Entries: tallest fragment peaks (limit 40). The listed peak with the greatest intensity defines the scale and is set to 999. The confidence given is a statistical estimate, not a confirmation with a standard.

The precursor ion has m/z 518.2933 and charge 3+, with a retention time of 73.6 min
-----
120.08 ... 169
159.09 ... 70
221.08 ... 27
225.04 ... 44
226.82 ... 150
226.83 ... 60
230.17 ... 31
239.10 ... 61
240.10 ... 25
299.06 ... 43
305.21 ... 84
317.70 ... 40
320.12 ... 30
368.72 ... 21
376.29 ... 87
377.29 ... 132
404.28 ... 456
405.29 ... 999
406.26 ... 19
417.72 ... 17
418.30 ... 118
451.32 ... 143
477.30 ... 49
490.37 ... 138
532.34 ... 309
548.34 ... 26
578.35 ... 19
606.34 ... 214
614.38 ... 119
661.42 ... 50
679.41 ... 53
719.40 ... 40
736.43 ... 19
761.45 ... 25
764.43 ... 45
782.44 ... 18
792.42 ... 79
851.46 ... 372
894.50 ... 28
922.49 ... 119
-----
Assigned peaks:
imm. F	120.08
imm. W	159.09
cleaved tag	305.21
b1	406.26
y1	451.32
b2	477.30
a3	578.35
b3	606.34
y2	614.38
y3	761.45
a4	764.43
b4	792.42
Call: [TMTpro]-TAEWFYK[TMTpro]
P(correct): 99%
Other possibilities: none close
Mass error: -0.1 ppm; Intensity explained: 23%; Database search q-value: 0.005; Measured neutral mass: 1551.858 Da

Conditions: Cleaved with trypsin. Instrument: Orbitrap Fusion Lumos.